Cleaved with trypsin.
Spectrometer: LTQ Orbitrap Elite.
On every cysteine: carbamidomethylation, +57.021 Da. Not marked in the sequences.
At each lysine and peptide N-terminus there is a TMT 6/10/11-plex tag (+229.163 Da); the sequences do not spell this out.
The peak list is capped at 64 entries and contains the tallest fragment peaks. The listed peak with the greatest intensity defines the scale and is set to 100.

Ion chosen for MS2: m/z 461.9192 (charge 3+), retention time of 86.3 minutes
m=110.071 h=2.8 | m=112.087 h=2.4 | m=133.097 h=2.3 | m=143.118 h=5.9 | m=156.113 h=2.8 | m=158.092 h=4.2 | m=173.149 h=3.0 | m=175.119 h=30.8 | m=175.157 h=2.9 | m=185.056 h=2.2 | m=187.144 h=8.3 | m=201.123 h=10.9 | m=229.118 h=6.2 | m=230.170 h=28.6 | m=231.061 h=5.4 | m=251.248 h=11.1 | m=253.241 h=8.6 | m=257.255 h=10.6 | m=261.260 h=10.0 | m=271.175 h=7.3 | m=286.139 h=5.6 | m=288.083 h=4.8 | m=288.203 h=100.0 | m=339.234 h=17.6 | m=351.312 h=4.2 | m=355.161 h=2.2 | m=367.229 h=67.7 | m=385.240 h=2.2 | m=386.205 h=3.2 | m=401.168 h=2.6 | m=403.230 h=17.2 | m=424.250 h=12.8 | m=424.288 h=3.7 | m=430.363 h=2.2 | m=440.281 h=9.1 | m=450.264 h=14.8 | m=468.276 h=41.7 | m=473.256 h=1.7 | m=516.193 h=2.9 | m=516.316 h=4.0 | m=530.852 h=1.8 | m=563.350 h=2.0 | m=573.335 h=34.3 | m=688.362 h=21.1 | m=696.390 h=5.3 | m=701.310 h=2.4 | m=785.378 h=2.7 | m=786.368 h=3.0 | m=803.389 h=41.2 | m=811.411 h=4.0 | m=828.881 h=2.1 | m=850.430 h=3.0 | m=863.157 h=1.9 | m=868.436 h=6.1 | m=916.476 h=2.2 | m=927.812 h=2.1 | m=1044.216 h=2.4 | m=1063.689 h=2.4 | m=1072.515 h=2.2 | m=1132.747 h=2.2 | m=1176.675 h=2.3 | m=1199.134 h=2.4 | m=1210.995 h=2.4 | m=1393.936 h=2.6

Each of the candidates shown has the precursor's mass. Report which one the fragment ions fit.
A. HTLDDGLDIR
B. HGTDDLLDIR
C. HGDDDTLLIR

A fits best. In terms of matched b and y ions, the counts are 13 for A, 7 for B and 4 for C.

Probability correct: 99%
Assigned peaks: 288.203 (y2), 367.229 (b1), 468.276 (b2), 803.389 (y7), 573.335 (y5), 175.119 (y1), 230.170 (intact tag), 688.362 (y6), 339.234 (a1), 403.230 (y3), 450.264 (b2-H2O), 201.123 (internal-LD-CO), 440.281 (a2), 271.175 (y2-NH3), 229.118 (internal-LD), 868.436 (b6), 286.139 (internal-DGL), 231.061 (internal-DD), 696.390 (b4), 288.083 (internal-DDG), 158.092 (y1-NH3), 516.316 (y4), 811.411 (b5), 386.205 (y3-NH3), 850.430 (b6-H2O), 786.368 (y7-NH3), 110.071 (H immonium), 785.378 (y7-H2O), 401.168 (internal-LDDG), 112.087 (R-NH3 immonium), 916.476 (y8), 563.350 (b3-H2O)